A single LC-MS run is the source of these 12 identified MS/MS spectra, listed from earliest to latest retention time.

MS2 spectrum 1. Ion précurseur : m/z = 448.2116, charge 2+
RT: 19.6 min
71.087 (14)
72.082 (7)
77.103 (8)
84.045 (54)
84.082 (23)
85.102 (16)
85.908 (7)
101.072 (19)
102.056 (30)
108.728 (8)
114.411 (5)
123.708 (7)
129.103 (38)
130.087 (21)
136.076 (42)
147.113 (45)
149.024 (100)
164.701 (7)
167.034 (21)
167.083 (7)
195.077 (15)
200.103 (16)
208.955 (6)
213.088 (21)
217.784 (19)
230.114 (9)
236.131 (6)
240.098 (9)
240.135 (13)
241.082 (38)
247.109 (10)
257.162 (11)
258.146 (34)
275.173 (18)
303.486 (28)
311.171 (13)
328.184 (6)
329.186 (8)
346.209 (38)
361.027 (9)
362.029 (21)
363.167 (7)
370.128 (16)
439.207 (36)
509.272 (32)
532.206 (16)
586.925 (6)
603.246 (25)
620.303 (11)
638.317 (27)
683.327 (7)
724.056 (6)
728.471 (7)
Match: QEEYAQK
Posterior probability: 0.99
Calculated monoisotopic mass: 894.4083 Da | Protein match: La protein homolog (La, P40796) | Species: Drosophila melanogaster
Interpreted peaks: imm. E-H2O 84.045 | imm. K-NH3 84.082 | a1 101.072 | imm. E 102.056 | y1-H2O 129.103 | y1-NH3 130.087 | imm. Y 136.076 | y1 147.113 | int(AQ) 200.103 | a2 230.114 | b2-H2O 240.098 | b2-NH3 241.082 | y2-H2O 257.162 | y2-NH3 258.146 | y2 275.173 | y3-NH3 329.186 | y3 346.209 | int(YAQ) 363.167 | b3-NH3 370.128 | precursor-H2O++ 439.207 | y4 509.272 | b4-H2O 532.206 | b5-H2O 603.246 | y5-H2O 620.303 | y5 638.317

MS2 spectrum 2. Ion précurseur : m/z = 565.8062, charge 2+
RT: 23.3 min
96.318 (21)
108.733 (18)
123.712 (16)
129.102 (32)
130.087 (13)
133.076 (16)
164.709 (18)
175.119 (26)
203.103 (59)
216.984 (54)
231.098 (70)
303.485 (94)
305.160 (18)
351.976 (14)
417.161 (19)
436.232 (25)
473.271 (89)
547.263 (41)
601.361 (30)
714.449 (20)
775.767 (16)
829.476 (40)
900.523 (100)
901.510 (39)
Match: TEADLKPQTK
Posterior probability: 0.99
Calculated monoisotopic mass: 1129.5979 Da | Protein match: Probable glutamine--tRNA ligase (GlnRS, Q9Y105) | Species: Drosophila melanogaster
Interpreted peaks: y1-H2O 129.102 | y1-NH3 130.087 | a2 203.103 | b2 231.098 | b4 417.161 | y4 473.271 | y5 601.361 | y6 714.449 | y7 829.476

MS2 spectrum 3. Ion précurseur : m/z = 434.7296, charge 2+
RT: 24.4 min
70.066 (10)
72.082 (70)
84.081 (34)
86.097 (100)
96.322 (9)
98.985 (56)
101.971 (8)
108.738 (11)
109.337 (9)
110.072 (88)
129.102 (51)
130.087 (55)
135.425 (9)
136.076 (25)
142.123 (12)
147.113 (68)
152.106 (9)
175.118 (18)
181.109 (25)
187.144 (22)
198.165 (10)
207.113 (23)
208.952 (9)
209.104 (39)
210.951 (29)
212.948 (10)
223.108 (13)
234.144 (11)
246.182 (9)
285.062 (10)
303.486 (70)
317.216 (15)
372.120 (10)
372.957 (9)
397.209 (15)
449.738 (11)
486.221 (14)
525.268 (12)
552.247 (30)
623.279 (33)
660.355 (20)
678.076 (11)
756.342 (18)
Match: HALDDAVK
Posterior probability: 0.95
Calculated monoisotopic mass: 867.4450 Da
Interpreted peaks: imm. V 72.082 | imm. K-NH3 84.081 | imm. L/I 86.097 | imm. H 110.072 | y1-H2O 129.102 | y1-NH3 130.087 | y1 147.113 | a2 181.109 | b2 209.104 | y2 246.182 | y3 317.216 | b5 552.247 | b6 623.279 | y6 660.355

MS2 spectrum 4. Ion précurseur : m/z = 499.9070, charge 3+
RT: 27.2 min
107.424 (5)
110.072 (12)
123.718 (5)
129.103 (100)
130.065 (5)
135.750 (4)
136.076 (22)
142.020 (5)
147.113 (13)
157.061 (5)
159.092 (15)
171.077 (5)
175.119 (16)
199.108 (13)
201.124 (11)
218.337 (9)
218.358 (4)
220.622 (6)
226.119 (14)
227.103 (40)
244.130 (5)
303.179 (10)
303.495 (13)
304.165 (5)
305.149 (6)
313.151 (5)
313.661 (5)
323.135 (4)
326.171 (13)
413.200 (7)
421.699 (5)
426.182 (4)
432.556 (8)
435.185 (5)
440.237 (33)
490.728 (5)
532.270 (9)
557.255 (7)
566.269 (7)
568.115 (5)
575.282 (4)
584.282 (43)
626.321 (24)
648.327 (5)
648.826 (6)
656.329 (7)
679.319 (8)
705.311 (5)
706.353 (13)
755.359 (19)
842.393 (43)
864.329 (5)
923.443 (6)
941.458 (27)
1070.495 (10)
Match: SDKPEVSEWHQR
Posterior probability: 0.99
Calculated monoisotopic mass: 1496.7008 Da | Protein match: protein O-GlcNAcase (Oga, Q9VDC9) | Species: Drosophila melanogaster
Interpreted peaks: imm. H 110.072 | imm. W 159.092 | y1 175.119 | int(PE-CO) 199.108 | y3++ 220.622 | int(PE) 227.103 | int(DK) 244.130 | y2 303.179 | y4-NH3++ 305.149 | b3-H2O 313.151 | y4++ 313.661 | int(PEV) 326.171 | y6++ 421.699 | y10+++ 432.556 | y3 440.237 | b5 557.255 | y9-H2O++ 575.282 | y9++ 584.282 | y4 626.321 | y10++ 648.327 | y10++ M+1 648.826 | b6 656.329 | y5 755.359 | y6 842.393 | y7-H2O 923.443 | y7 941.458 | y8 1070.495

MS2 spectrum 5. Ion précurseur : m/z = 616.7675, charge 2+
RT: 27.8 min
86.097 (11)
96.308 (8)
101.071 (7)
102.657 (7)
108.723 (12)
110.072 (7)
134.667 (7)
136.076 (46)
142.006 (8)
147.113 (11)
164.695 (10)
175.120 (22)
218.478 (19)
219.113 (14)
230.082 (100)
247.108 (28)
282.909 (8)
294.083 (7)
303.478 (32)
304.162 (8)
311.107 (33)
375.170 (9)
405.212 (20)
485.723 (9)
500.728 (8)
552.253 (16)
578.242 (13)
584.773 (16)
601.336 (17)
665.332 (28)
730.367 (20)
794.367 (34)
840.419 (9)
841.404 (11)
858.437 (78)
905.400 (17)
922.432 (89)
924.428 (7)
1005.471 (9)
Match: YM[+15.9949]QELM[+15.9949]TER
Posterior probability: 0.99
Calculated monoisotopic mass: 1231.5213 Da | Protein match: Quaking related 58E-2, isoform A (qkr58E-2, Q9W254) | Species: Drosophila melanogaster
Interpreted peaks: imm. L/I 86.097 | imm. Q 101.071 | imm. Y 136.076 | y1 175.120 | b2-CH4SO 247.108 | y2 304.162 | b2 311.107 | b3-CH4SO 375.170 | y3 405.212 | y4 552.253 | precursor-CH4SO++ 584.773 | y5-CH4SO 601.336 | y5 665.332 | y6 794.367 | y7-CH4SO 858.437 | y7-NH3 905.400 | y7 922.432 | y8-CH4SO 1005.471

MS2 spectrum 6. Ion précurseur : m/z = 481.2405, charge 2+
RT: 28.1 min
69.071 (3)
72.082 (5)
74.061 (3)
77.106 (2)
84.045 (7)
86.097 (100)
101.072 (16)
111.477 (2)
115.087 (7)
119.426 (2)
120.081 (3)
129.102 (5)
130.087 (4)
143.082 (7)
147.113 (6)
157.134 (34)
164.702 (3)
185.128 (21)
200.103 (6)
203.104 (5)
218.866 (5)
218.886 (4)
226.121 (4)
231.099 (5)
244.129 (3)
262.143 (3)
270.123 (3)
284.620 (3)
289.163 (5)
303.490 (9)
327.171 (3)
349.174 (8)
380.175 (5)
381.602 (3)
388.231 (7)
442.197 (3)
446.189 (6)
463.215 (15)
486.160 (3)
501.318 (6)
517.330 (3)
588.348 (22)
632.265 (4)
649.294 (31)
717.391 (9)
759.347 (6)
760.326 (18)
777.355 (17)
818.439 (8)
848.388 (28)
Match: IAQWNSDK
Posterior probability: 0.99
Calculated monoisotopic mass: 960.4665 Da | Protein match: UDP-glucose 6-dehydrogenase (sgl, O02373) | Species: Drosophila melanogaster
Interpreted peaks: imm. Q-NH3 84.045 | imm. L/I 86.097 | imm. Q 101.072 | y1-H2O 129.102 | y1-NH3 130.087 | y1 147.113 | a2 157.134 | b2 185.128 | int(AQ) 200.103 | y2-H2O 244.129 | y2 262.143 | y3 349.174 | y6-H2O++ 380.175 | y4-NH3 446.189 | y4 463.215 | y5-NH3 632.265 | y5 649.294 | y6-H2O 759.347 | y6-NH3 760.326 | y6 777.355 | y7 848.388

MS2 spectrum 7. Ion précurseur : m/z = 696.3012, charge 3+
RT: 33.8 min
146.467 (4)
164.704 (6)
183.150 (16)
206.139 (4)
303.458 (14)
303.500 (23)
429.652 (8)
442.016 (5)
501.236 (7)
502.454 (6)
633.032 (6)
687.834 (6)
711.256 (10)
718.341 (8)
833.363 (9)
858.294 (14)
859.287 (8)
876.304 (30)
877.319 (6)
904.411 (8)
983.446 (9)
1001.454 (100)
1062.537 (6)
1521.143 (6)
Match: DGPDQESM[+15.9949]PLPADNGESPSK
Posterior probability: 0.90
Calculated monoisotopic mass: 2085.8797 Da | Protein match: Thymidylate synthase (Ts, O76511) | Species: Drosophila melanogaster
Interpreted peaks: y10++ 501.236 | b7-H2O 711.256 | y7 718.341 | y8 833.363 | b8-H2O 858.294 | b8-NH3 859.287 | b8 876.304 | y9 904.411 | y10-H2O 983.446 | y10 1001.454

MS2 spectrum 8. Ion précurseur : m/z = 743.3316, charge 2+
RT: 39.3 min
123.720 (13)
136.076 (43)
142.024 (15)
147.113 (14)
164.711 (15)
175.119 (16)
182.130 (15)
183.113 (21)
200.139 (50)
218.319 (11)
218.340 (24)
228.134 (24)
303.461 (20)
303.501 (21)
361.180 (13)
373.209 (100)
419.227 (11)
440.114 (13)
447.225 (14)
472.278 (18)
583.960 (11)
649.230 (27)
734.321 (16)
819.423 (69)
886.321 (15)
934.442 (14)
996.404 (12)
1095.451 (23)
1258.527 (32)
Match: QVYC[+58.0055]DPSYVPEK
Posterior probability: 0.90
Protein match: Rab GDP dissociation inhibitor (Gdi, Q9VLB7) | Species: Drosophila melanogaster
Interpreted peaks: imm. Y 136.076 | y1 147.113 | a2 200.139 | b2 228.134 | y3 373.209 | int(YC[+58.0055]D) 440.114 | int(PSYV) 447.225 | y4 472.278 | b5-H2O 649.230 | precursor-H2O++ 734.321 | y7 819.423 | y8 934.442 | y9 1095.451 | y10 1258.527

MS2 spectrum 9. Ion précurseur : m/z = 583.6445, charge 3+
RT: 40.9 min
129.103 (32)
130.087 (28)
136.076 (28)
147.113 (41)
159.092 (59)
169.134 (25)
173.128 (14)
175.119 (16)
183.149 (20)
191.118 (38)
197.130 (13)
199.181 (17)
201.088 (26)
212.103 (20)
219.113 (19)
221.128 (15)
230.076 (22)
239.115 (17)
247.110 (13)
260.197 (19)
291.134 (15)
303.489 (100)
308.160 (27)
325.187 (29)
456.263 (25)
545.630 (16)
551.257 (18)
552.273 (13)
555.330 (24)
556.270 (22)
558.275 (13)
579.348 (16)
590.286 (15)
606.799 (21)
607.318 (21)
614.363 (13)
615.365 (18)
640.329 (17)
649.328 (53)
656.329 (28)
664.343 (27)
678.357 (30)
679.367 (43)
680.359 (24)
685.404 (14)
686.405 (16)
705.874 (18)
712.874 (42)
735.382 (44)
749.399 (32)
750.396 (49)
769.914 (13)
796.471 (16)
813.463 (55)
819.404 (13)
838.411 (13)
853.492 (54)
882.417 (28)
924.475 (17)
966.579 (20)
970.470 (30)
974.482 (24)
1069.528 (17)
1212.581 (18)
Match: NPLIVTHC[+58.0055]PHGYVLK
Posterior probability: 0.90
Protein match: Hydroxylysine kinase (Hykk, Q8SY12) | Species: Drosophila melanogaster
Interpreted peaks: y1-H2O 129.103 | y1-NH3 130.087 | imm. Y 136.076 | y1 147.113 | b2 212.103 | y2 260.197 | b3-NH3 308.160 | b3 325.187 | y14+++ 545.630 | y9++ 556.270 | y5 579.348 | y10++ 606.799 | y11++ 656.329 | y12++ 712.874 | y7 813.463 | y8 974.482 | y10 1212.581

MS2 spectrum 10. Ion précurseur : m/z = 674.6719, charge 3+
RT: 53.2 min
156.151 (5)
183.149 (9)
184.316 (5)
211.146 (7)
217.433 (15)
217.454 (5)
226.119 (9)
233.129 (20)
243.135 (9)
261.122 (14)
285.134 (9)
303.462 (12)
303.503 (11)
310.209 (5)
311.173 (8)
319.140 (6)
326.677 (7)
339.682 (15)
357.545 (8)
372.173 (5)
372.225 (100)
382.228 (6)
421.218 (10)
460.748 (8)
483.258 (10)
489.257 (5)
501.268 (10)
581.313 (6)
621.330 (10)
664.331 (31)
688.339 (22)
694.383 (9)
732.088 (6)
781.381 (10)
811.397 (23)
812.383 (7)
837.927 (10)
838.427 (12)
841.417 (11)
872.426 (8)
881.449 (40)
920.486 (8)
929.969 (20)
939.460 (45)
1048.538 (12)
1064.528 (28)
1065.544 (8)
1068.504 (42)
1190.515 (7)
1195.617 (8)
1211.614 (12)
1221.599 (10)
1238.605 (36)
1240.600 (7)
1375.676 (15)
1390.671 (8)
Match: YPSLSVHGIEGAFYEPGAK
Posterior probability: 0.99
Calculated monoisotopic mass: 2020.9894 Da | Protein match: Carnosine dipeptidase 2, isoform A (Cndp2, Q8MT58) | Species: Drosophila melanogaster
Interpreted peaks: int(PGA) 226.119 | a2 233.129 | int(IE) 243.135 | b2 261.122 | y4 372.225 | b8++ 421.218 | y5-H2O 483.258 | y5 501.268 | y6 664.331 | y13++ 688.339 | y15++ 781.381 | y7 811.397 | y16++ 837.927 | y16++ M+1 838.427 | b8 841.417 | y17-H2O++ 872.426 | y17++ 881.449 | y18++ 929.969 | y9 939.460 | b10-H2O 1065.544 | y10 1068.504 | b12 1211.614 | y12-NH3 1221.599 | y12 1238.605 | y13 1375.676

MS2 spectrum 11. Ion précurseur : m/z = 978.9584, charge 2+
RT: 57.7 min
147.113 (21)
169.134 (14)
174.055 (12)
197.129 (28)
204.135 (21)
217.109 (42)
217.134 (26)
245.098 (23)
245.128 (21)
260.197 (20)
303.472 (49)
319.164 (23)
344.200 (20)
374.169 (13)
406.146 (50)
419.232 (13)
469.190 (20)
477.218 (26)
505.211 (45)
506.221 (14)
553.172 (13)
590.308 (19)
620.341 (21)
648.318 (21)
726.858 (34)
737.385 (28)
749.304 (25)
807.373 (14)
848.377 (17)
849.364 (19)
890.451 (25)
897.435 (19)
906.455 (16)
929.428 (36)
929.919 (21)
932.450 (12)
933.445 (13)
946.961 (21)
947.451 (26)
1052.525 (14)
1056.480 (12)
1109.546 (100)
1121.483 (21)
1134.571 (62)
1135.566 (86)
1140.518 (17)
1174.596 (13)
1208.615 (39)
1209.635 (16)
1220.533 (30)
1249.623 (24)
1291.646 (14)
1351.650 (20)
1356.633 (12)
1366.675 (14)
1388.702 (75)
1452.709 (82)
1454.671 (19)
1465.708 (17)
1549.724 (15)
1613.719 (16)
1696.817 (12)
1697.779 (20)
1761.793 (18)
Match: VPFC[+58.0055]PM[+15.9949]VGSEVFSNEIK
Posterior probability: 0.90
Protein match: RuvB-like helicase 1 (pont, Q9VH07) | Species: Drosophila melanogaster
Interpreted peaks: y1 147.113 | a2 169.134 | b2 197.129 | y2 260.197 | b3 344.200 | int(PFC[+58.0055]) 406.146 | a4 477.218 | b4 505.211 | y5 590.308 | y13++ 726.858 | y6 737.385 | b6 749.304 | y14++ 807.373 | b7 848.377 | y16++ 929.428 | precursor-CH4SO++ 946.961 | y9 1052.525 | y10 1109.546 | b10 1121.483 | y11 1208.615 | b11 1220.533 | y13-CH4SO 1388.702 | y13 1452.709 | y14-CH4SO 1549.724 | y14 1613.719

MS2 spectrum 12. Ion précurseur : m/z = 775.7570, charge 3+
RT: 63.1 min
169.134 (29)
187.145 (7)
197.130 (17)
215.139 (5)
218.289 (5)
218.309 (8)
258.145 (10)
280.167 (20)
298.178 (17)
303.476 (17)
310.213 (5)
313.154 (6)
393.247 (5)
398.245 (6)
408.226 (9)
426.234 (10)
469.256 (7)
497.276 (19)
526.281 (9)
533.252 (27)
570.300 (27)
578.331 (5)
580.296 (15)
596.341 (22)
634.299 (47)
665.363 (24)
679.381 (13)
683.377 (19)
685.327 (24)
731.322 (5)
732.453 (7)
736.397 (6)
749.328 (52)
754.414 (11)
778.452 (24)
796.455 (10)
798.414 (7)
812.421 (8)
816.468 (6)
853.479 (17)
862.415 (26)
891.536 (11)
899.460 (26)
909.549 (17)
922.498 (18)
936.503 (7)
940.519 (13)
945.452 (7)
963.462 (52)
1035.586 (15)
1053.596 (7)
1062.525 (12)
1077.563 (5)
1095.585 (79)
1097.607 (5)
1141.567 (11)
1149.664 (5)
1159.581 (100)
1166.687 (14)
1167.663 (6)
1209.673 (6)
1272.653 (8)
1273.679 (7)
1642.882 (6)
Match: SGLPAGSLAVSILPVTLDTPM[+15.9949]NR
Posterior probability: 0.99
Calculated monoisotopic mass: 2324.2410 Da | Protein match: Dihydropteridine reductase (Dhpr, Q9VSU6) | Species: Drosophila melanogaster
Interpreted peaks: int(PV-CO) 169.134 | int(TL-CO) 187.145 | int(PV) 197.130 | int(TL) 215.139 | b3 258.145 | int(PVT-H2O) 280.167 | int(PVT) 298.178 | int(LPV) 310.213 | int(PAGS) 313.154 | a5 398.245 | b5-H2O 408.226 | b5 426.234 | y4-CH4SO 469.256 | int(PAGSLA) 497.276 | y4 533.252 | y5-CH4SO 570.300 | y10++ 580.296 | y5 634.299 | b8-H2O 665.363 | b8 683.377 | y6-CH4SO 685.327 | y6-H2O 731.322 | b9-H2O 736.397 | y6 749.328 | b9 754.414 | y7-CH4SO 798.414 | b10 853.479 | y7 862.415 | y8-CH4SO 899.460 | b11-H2O 922.498 | b11 940.519 | y8-H2O 945.452 | y8 963.462 | b12-H2O 1035.586 | b12 1053.596 | y9 1062.525 | y10-CH4SO 1095.585 | y10-H2O 1141.567 | y10 1159.581 | b13 1166.687 | y11 1272.653 | y15 1642.882

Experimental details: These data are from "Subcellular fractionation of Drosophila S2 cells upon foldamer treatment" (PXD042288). Organism of origin: Drosophila melanogaster. Sample details: material: cultured cells; medium: Schneider's Drosophila medium; time: 48 h. The proteins were cleaved with trypsin. Recorded with HCD fragmentation (instrument: Q Exactive HF).